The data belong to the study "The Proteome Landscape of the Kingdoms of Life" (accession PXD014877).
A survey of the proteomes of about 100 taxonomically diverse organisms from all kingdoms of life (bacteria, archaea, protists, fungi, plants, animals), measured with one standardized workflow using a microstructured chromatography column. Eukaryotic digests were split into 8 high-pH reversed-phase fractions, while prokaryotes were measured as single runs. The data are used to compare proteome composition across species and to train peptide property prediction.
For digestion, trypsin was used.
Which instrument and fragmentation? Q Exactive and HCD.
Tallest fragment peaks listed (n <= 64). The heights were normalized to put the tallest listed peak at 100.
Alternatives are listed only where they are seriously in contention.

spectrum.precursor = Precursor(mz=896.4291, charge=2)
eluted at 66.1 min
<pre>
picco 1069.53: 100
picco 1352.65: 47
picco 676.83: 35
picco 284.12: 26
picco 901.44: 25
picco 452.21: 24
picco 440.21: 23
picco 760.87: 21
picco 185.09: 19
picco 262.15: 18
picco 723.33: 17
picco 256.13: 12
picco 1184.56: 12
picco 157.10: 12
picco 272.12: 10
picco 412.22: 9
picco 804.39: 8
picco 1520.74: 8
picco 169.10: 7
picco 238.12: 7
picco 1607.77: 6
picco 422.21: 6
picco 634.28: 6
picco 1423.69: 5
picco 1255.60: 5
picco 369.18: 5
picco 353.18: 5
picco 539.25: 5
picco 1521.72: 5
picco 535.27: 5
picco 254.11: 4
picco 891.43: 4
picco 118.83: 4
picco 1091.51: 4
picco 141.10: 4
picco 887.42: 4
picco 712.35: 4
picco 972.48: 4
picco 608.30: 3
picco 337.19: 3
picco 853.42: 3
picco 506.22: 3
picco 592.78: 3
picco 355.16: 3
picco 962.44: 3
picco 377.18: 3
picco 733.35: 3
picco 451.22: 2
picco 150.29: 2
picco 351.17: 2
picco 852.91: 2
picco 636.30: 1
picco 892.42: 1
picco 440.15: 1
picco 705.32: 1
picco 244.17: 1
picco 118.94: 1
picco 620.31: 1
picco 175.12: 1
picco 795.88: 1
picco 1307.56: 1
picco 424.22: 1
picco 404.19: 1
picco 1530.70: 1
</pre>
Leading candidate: SPSPAPADPAPAVQEDSR
How sure: 0.99
Mods: none; Elemental formula: C75H118N22O29; Matched intensity: 94%; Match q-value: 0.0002; Observed mass: 1790.844 Da; Residues whose order the peaks leave open: none
Fragment annotation: 141.10: int(PA-CO), 157.10: a2, 169.10: int(PA), 175.12: y1, 185.09: b2, 238.12: int(SPA-H2O), 254.11: b3-H2O, 256.13: int(SPA), 262.15: y2, 272.12: b3, 284.12: int(PAD), 337.19: int(PAPA), 351.17: b4-H2O, 353.18: int(PSPA), 355.16: int(APAD), 369.18: b4, 377.18: y3, 412.22: a5, 422.21: b5-H2O, 440.21: b5, 452.21: int(PAPAD), 506.22: y4, 535.27: y10++, 592.78: y11++, 608.30: b7, 634.28: y5, 676.83: y13++, 705.32: b8-H2O, 712.35: y14++, 723.33: b8, 733.35: y6, 760.87: y15++, 795.88: y16-NH3++, 804.39: y7, 852.91: y17++, 853.42: y17++ iso1, 887.42: precursor-H2O++, 891.43: b10, 901.44: y8, 972.48: y9, 1069.53: y10, 1184.56: y11, 1255.60: y12, 1352.65: y13, 1423.69: y14, 1520.74: y15, 1530.70: b16, 1607.77: y16